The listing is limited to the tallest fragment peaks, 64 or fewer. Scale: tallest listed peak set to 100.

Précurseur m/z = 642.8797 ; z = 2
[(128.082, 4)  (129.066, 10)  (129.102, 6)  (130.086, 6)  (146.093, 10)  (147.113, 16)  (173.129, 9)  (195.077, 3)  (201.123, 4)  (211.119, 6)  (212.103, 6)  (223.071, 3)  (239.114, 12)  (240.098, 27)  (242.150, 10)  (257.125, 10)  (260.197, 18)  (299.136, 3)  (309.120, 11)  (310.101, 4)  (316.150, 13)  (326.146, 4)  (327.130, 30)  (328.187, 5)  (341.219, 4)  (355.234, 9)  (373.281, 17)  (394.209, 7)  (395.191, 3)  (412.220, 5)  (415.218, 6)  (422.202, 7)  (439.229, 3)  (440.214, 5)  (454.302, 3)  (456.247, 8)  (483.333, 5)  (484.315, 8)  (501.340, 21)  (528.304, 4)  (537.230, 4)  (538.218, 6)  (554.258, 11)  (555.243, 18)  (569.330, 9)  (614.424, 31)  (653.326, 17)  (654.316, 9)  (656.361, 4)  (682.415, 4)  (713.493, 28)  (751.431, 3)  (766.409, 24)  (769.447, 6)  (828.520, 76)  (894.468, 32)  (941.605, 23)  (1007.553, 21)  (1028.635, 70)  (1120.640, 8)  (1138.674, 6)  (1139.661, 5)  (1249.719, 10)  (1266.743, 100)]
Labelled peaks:
- y1, 147.113
- y2, 260.197
- y3, 373.281
- y4, 501.340
- y5, 614.424
- y6, 713.493
- y7, 828.520
- y8, 941.605
- y9, 1028.635
- b2, 257.125
- y1-H2O, 129.102
- y1-NH3, 130.086
- y4-H2O, 483.333
- y4-NH3, 484.315
- y10-H2O, 1138.674
- y10-NH3, 1139.661
- b2-H2O, 239.114
- b2-NH3, 240.098
- b3-H2O, 326.146
- b3-NH3, 327.130
- b4-H2O, 439.229
- b4-NH3, 440.214
- b5-H2O, 554.258
- b5-NH3, 555.243
- b6-H2O, 653.326
- b6-NH3, 654.316
- b7-H2O, 766.409
- b8-H2O, 894.468
- b9-H2O, 1007.553
- b10-H2O, 1120.640
- SL-CO internal, 173.129
- SL internal, 201.123
- IQ internal, 242.150
- SLD internal, 316.150
- LDV internal, 328.187
- VIQ internal, 341.219
- IQL internal, 355.234
- SLDV internal, 415.218
- VIQL internal, 454.302
- DVIQ internal, 456.247
Proposed peptide: QQSLDVIQLLK
Probability: 99%
PTMs: none; Chemical formula: C57H101N15O18; Calculated monoisotopic mass: 1283.7449 Da; Mass error: -0.0 ppm; Bonds covered: 9 of 10; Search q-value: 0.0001; Residues whose order the peaks leave open: none

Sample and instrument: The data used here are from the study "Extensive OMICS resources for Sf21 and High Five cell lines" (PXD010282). Organisms in this study: Spodoptera frugiperda and Trichoplusia ni. Experimental condition: strain: High Five; material: cells; extract: tryptic peptides, high pH reversed-phase prefractionated; method: MaxQuant Andromeda peak list, HCD FTMS. For digestion, trypsin was used. Fragment peaks have been charge-reduced to 1+ wherever their charge could be determined.